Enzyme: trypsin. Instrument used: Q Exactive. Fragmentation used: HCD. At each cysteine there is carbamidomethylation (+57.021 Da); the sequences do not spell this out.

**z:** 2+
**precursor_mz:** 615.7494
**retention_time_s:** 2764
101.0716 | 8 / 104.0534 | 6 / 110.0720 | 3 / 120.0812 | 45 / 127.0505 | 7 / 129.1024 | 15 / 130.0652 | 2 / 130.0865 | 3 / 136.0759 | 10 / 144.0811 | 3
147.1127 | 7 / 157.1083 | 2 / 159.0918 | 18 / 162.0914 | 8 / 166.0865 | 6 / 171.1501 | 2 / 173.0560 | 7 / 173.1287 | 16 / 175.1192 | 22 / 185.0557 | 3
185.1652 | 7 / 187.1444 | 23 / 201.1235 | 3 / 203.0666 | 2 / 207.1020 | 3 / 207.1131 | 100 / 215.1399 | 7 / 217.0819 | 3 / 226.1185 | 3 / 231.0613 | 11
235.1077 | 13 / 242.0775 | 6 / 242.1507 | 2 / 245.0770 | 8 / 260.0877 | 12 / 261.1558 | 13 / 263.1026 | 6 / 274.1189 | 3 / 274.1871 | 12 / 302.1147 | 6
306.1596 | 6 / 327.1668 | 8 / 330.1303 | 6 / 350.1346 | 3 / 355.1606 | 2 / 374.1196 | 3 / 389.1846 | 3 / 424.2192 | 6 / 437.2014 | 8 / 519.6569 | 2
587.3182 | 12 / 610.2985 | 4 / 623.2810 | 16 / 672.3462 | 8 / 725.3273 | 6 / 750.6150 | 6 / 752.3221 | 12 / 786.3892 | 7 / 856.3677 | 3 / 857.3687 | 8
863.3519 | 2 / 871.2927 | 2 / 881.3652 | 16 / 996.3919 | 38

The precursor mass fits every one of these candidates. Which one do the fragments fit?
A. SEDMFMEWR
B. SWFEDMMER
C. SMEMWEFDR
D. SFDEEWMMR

Best fit: D
Counting the matched b and y ions gives 2 for A, 2 for B, 2 for C and 9 for D.

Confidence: 0.99
Peak assignments:
mz,ion
104.05,immonium M
120.08,immonium F
157.11,y1-H2O
159.09,immonium W
175.12,y1
207.11,a2
217.08,int DE-CO
235.11,b2
245.08,int DE
263.10,int FD
306.16,y2
350.13,b3
374.12,int DEE
437.20,y3
623.28,y4
752.32,y5
863.35,y6-H2O
881.37,y6
996.39,y7